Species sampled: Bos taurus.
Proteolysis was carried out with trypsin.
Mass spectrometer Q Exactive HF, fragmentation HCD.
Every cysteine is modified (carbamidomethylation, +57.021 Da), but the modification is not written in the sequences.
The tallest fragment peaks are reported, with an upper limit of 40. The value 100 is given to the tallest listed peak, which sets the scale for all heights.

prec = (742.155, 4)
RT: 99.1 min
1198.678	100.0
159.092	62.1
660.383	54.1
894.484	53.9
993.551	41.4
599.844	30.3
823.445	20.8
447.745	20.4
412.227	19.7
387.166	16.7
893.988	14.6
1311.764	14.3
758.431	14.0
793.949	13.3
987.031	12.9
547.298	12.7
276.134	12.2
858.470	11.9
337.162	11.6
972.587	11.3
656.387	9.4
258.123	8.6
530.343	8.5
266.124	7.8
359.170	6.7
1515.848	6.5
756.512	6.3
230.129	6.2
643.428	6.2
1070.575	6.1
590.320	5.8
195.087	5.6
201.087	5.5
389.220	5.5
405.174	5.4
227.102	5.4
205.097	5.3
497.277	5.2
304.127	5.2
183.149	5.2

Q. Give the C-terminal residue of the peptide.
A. K, that is, lysine.

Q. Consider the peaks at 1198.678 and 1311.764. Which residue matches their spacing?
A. For a gap of 113.086, the match is leucine or isoleucine (L/I), with residue mass 113.084.

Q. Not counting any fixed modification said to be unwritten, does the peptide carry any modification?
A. The answer is no.

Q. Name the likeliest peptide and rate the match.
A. {"GHAAPILYAVWAEAGFLPESELLNLRK": "99%"}

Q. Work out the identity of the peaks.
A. 159.092: W immonium, 195.087: b2, 201.087: internal AE, 205.097: internal GF, 227.102: internal PE, 230.129: internal WA-28, 258.123: internal WA, 266.124: b3, 276.134: internal AGF, 337.162: b4, 387.166: internal WAE, 389.220: internal AGFL, 405.174: internal EAGF, 412.227: b8^2, 447.745: b9^2, 497.277: b10^2, 530.343: y4, 547.298: b6, 590.320: b11^2, 599.844: y10^2, 643.428: y5, 656.387: y11^2, 660.383: b7, 756.512: y6, 758.431: y13^2, 793.949: y14^2, 823.445: b8, 858.470: y15^2, 893.988: y16^2, 894.484: b9, 972.587: y8, 987.031: y17^2, 993.551: b10, 1198.678: y10, 1311.764: y11, 1515.848: y13